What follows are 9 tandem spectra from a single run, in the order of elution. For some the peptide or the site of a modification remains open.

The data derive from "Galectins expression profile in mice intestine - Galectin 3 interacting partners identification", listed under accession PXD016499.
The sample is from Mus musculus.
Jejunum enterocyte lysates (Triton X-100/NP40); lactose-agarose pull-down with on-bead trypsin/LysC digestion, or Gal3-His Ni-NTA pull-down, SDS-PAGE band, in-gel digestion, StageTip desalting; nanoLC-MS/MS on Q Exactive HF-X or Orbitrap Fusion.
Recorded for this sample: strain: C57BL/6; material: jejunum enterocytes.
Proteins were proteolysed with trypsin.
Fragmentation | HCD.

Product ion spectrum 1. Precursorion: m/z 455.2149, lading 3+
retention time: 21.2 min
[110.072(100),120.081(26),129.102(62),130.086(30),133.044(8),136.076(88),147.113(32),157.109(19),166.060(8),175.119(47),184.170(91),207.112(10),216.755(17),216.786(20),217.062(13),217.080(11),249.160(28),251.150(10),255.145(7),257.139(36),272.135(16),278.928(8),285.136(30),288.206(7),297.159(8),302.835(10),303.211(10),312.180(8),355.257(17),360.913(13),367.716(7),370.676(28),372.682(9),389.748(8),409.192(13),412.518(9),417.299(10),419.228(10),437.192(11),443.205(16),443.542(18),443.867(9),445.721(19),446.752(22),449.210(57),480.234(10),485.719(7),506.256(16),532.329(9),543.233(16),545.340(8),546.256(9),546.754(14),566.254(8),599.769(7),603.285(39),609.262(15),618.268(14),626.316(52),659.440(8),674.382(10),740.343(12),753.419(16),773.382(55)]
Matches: {"RDHALLEEQSK plus a calcium ion in place of two protons (+37.947 Da), site not determined": "35%"}
Observed mass: 1362.623 Da
Labelled peaks: immonium H at 110.072 | y1-H2O at 129.102 | prec-H2O³⁺ at 449.210 | y1 at 147.113 | y1-NH3 at 130.086 | b2 at 272.135 | b10²⁺ at 609.262 | y9²⁺ at 546.754 | b3 at 409.192 | b7²⁺ at 437.192 | b4 at 480.234 | b5²⁺ at 297.159

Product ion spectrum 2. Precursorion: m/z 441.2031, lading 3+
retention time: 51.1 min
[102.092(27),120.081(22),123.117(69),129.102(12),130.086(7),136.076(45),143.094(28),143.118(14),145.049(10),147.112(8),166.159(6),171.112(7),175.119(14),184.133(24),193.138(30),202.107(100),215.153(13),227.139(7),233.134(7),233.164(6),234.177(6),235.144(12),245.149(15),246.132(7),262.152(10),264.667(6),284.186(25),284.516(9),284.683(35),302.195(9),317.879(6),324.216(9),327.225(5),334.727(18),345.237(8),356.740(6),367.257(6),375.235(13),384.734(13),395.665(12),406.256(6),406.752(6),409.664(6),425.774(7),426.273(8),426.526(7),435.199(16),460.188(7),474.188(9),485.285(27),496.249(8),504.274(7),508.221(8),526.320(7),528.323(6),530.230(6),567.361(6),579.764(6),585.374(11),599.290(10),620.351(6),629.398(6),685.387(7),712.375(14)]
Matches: {"YVSSLTEEISR plus a calcium ion in place of two protons (+37.947 Da), site not determined": "40%"}
Observed mass: 1320.587 Da
Labelled peaks: immonium Y at 136.076 | prec-H2O³⁺ at 435.199 | y1 at 175.119 | y3 at 375.235 | a2 at 235.144 | y2 at 262.152 | y4 at 504.274 | y10²⁺ at 579.764 | y9²⁺ at 530.230

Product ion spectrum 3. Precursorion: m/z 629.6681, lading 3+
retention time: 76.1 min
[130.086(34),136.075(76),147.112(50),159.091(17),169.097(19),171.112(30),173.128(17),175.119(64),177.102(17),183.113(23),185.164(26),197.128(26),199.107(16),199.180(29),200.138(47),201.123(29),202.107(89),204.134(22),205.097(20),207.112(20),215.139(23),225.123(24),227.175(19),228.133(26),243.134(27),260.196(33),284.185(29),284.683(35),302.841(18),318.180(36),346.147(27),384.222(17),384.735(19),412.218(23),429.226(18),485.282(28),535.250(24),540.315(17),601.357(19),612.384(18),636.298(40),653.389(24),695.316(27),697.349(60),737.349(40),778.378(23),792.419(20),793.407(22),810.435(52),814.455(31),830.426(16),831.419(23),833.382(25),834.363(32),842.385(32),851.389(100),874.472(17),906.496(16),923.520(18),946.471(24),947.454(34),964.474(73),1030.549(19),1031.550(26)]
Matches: {"[Acetyl]-DLKPSNLLLNTTC[Carbamidomethyl]DLK": "85%"}
Modified residues: acetylation on the N-terminus and carbamidomethylation on C13
Monoisotopic mass: 1885.9819 Da
Observed mass: 1885.982 Da
Residues the ladder does not order: D1-N6, C13-D14
Labelled peaks: y7 at 851.389 | y8 at 964.474 | b6 at 697.349 | b7 at 810.435 | y1 at 147.112 | y6 at 737.349 | y5 at 636.298 | y1-NH3 at 130.086 | y8-NH3 at 947.454 | y2 at 260.196 | y7-NH3 at 834.363 | a2 at 243.134 | y7-H2O at 833.382 | y8-H2O at 946.471 | y4 at 535.250 | internal PSNL at 412.218 | b7-NH3 at 793.407 | b7-H2O at 792.419 | b8 at 923.520 | b8-NH3 at 906.496

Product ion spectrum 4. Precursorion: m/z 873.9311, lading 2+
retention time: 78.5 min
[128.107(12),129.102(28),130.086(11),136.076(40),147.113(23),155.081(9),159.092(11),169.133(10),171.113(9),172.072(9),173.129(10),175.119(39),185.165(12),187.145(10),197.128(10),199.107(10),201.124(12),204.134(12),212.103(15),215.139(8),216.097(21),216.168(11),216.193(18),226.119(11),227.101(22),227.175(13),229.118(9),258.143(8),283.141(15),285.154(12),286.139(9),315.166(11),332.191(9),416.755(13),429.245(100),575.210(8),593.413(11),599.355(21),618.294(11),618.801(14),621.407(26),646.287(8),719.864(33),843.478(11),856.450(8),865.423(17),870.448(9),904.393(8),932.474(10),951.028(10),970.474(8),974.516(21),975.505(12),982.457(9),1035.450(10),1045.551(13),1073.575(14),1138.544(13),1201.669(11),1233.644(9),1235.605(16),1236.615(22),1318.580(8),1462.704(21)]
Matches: {"[Acetyl]-KDC[Carbamidomethyl]EVVMMIGLPGAGK": "75%", "K[Acetyl]DC[Carbamidomethyl]EVVMMIGLPGAGK": "10%"}
The doubt is over which residue is modified.
Organism: Mus musculus
Observed mass: 1745.848 Da
Labelled peaks, assuming the first: y5 at 429.245 | y1-H2O at 129.102 | y1 at 147.113 | y7 at 599.355 | y10 at 974.516 | prec-NH3²⁺ at 865.423 | internal PGAG at 283.141 | y11 at 1073.575 | y2 at 204.134 | y1-NH3 at 130.086 | y9 at 843.478 | internal PGA at 226.119 | y4-NH3 at 315.166 | y4 at 332.191 | b1 at 171.113 | b2 at 286.139 | b7 at 904.393 | b4 at 575.210 | a2 at 258.143

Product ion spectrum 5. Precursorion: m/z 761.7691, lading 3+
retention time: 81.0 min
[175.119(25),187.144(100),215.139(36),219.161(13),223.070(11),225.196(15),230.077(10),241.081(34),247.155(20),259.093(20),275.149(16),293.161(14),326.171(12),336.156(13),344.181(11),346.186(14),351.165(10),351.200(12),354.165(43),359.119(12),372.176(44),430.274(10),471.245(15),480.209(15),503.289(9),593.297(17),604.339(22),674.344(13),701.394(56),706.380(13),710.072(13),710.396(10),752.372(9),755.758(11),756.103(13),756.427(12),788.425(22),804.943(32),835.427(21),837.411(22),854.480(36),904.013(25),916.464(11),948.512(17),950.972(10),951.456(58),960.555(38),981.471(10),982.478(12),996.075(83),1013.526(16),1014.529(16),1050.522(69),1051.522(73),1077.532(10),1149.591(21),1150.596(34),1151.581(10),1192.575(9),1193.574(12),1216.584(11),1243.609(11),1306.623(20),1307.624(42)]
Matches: no confident match
Observed mass: 2282.285 Da

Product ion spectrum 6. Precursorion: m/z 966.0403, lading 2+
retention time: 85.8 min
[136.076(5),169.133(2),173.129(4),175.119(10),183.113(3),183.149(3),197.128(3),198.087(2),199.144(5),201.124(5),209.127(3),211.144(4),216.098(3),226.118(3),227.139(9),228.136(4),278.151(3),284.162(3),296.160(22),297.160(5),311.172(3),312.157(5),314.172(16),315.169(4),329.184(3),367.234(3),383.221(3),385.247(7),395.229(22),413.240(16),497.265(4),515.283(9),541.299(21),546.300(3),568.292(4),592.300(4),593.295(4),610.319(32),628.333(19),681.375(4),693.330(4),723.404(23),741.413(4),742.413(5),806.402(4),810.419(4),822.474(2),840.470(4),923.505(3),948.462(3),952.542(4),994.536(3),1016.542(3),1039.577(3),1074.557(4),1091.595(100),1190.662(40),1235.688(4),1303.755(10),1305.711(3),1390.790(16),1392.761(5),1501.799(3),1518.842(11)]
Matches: {"[Delta:H(2)C(2)]-ISSVQSIVPALEIANAHR": "90%"}
Modified residues: an acetaldehyde adduct on the N-terminus
Monoisotopic mass: 1930.0636 Da
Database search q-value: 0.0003
Organism: Mus musculus
Observed mass: 1930.066 Da
Residues the ladder does not order: I1-S2, A16-H17
Labelled peaks: y10 at 1091.595 | y11 at 1190.662 | b6-H2O at 610.319 | b7-H2O at 723.404 | b3-H2O at 296.160 | b4-H2O at 395.229 | b5 at 541.299 | b6 at 628.333 | y13 at 1390.790 | b3 at 314.172 | b4 at 413.240 | y14 at 1518.842 | y12 at 1303.755 | y1 at 175.119 | b2 at 227.139 | a4 at 385.247 | a2 at 199.144 | internal SI at 201.124 | b7 at 741.413 | internal VQ at 228.136 | y7 at 810.419 | y4 at 497.265 | b8 at 840.470 | y6 at 681.375 | y10-NH3 at 1074.557 | y5 at 568.292 | internal SI-CO at 173.129 | y9 at 994.536 | y3 at 383.221 | internal VP at 197.128 | y8 at 923.505 | internal QS at 216.098 | y10²⁺ at 546.300 | internal QSI-H2O at 311.172 | internal SI-H2O at 183.113 | internal QSI at 329.184 | y14-NH3 at 1501.799 | b2-H2O at 209.127 | internal QS-H2O at 198.087 | internal VP-CO at 169.133 | b8-H2O at 822.474

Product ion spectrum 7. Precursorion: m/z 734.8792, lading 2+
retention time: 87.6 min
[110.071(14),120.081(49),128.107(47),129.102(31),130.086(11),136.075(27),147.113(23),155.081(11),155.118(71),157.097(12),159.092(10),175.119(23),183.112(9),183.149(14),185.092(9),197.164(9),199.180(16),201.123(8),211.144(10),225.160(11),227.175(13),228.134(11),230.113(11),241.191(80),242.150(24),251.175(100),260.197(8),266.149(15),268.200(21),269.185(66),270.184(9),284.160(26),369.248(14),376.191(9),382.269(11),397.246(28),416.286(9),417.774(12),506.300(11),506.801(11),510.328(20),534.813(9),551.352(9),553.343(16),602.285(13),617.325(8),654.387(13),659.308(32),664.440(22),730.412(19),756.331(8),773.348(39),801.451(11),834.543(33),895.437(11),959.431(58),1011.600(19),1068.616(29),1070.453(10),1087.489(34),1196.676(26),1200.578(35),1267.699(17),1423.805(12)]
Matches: {"[Acetyl]-LIIQWNGPESNR": "80%"}
Observed mass: 1467.744 Da
Labelled peaks: b2-H2O at 251.175 | a2 at 241.191 | b2 at 269.185 | y8 at 959.431 | a1 at 128.107 | y7 at 773.348 | y10 at 1200.578 | y9 at 1087.489 | y6 at 659.308 | internal IQ at 242.150 | y1 at 175.119 | b4 at 510.328 | internal II-CO at 199.180 | internal II at 227.175 | y5 at 602.285 | b3 at 382.269 | internal GP at 155.081 | immonium W at 159.092 | y9-NH3 at 1070.453 | y3 at 376.191 | y7-NH3 at 756.331

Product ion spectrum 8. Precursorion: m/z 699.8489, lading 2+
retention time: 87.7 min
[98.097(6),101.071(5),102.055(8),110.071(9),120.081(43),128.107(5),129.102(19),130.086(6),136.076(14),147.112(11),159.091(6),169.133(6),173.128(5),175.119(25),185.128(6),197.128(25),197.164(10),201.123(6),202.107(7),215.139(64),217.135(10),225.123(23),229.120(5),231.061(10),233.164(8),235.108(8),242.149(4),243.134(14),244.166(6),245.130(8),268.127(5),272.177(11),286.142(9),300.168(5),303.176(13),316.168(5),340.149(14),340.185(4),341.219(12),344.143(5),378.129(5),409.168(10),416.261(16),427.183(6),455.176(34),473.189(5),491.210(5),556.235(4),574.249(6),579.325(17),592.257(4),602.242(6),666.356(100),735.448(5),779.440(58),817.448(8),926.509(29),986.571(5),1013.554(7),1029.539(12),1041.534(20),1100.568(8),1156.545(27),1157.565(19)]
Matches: {"ELN[Deamidated]DFISYLQR": "99%"}
Modified residues: deamidation on N3
Monoisotopic mass: 1397.6827 Da
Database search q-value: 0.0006
Organism: Mus musculus
Observed mass: 1397.683 Da
Residues the ladder does not order: E1-L2
Labelled peaks: y5 at 666.356 | a2 at 215.139 | y6 at 779.440 | immonium F at 120.081 | b4-H2O at 455.176 | y7 at 926.509 | y1 at 175.119 | b2-H2O at 225.123 | y8 at 1041.534 | y4 at 579.325 | y3 at 416.261 | b2 at 243.134 | immonium Y at 136.076 | b3-H2O at 340.149 | y2 at 303.176 | internal N[Deamidated]D at 231.061 | a1 at 102.055 | b5-H2O at 602.242 | internal IS at 201.123 | immonium Q at 101.071 | internal LN[Deamidated]D at 344.143 | b4 at 473.189 | internal IS-CO at 173.128 | internal LN[Deamidated] at 229.120 | internal N[Deamidated]DF at 378.129 | internal LN[Deamidated]DF at 491.210 | internal LQ at 242.149

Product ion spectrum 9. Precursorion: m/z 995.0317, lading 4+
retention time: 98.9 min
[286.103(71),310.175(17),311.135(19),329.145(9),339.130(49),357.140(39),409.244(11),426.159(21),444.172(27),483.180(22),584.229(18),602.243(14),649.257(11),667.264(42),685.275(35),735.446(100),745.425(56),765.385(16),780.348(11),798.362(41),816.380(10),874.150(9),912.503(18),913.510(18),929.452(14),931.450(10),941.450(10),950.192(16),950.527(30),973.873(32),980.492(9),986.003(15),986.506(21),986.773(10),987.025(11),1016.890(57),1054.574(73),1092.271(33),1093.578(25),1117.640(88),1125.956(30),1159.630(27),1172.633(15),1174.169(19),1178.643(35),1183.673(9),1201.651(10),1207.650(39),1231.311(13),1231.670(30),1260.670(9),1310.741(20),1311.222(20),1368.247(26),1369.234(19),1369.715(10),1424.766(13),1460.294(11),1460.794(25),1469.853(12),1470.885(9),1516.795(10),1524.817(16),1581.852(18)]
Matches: {"[Delta:H(2)C(2)]-DGSASGTTLLEALDC[Carbamidomethyl]ILPPTRPTDKPLRLPLQDVYK": "40%"}
Observed mass: 3976.098 Da
Labelled peaks: y12²⁺ at 735.446 | y19²⁺ at 1117.640 | y27³⁺ at 1054.574 | b3 at 286.103 | y26³⁺ at 1016.890 | y19³⁺ at 745.425 | b4-H2O at 339.130 | b9-H2O at 798.362 | b4 at 357.140 | y32³⁺ at 1207.650 | y31³⁺ at 1178.643 | b8-H2O at 685.275 | y28³⁺ at 1092.271 | y25³⁺ at 973.873 | y24³⁺ M+1 at 950.527 | y29³⁺ at 1125.956 | y30³⁺ at 1159.630 | b5 at 444.172 | y23²⁺ at 1368.247 | y25²⁺ M+1 at 1460.794 | b6-H2O at 483.180 | b5-H2O at 426.159 | y22²⁺ at 1310.741 | y20²⁺ at 1174.169 | y23³⁺ at 912.503 | b7-H2O at 584.229 | y2 at 310.175 | y26²⁺ at 1524.817 | y24³⁺ at 950.192 | b7 at 602.243 | b10 at 929.452 | y24²⁺ at 1424.766 | y25²⁺ at 1460.294 | y3 at 409.244 | b9 at 816.380 | y22³⁺ at 874.150 | a4 at 329.145